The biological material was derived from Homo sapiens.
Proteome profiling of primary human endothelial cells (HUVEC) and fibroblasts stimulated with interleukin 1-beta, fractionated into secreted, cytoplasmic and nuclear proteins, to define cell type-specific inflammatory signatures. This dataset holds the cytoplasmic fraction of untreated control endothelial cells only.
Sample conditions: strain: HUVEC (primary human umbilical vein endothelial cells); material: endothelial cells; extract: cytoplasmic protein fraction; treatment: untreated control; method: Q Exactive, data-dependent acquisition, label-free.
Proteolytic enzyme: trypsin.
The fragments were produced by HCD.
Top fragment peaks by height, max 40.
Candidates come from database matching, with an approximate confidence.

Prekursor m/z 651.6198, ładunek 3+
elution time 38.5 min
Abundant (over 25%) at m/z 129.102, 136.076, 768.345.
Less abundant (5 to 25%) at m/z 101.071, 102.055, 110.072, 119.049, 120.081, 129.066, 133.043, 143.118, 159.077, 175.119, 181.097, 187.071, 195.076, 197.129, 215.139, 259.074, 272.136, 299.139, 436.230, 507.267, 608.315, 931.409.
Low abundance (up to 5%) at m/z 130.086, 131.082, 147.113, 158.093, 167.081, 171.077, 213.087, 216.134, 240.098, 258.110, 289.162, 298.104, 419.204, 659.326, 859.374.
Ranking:
* ASKEQEGEYYC(+57.02)TAFNR (prob. 99%)
Elemental formula: C83H121N23O30S
Error: +0.3 ppm
Matched intensity: 69%
Bond coverage: 9 of 15
Source protein: Platelet endothelial cell adhesion molecule (PECAM1, P16284)
Protein positions: 562-577
Organism: Homo sapiens
Measured neutral mass: 1951.838 Da
Stretches of unproven order: A1-S2, K3-E8
Assigned peaks: imm Q at 101.071, imm E at 102.055, imm F at 120.081, a2+ at 131.082, imm C(cam) at 133.043, imm Y at 136.076, y1-NH3+ at 158.093, b2+ at 159.077, y1+ at 175.119, EG internal at 187.071, SK internal at 216.134, EQ-H2O internal at 240.098, EQ internal at 258.110, y2-NH3+ at 272.136, y2+ at 289.162, y3-NH3+ at 419.204, y3+ at 436.230, y4+ at 507.267, y5+ at 608.315, y6+ at 768.345, b8+ at 859.374, y7+ at 931.409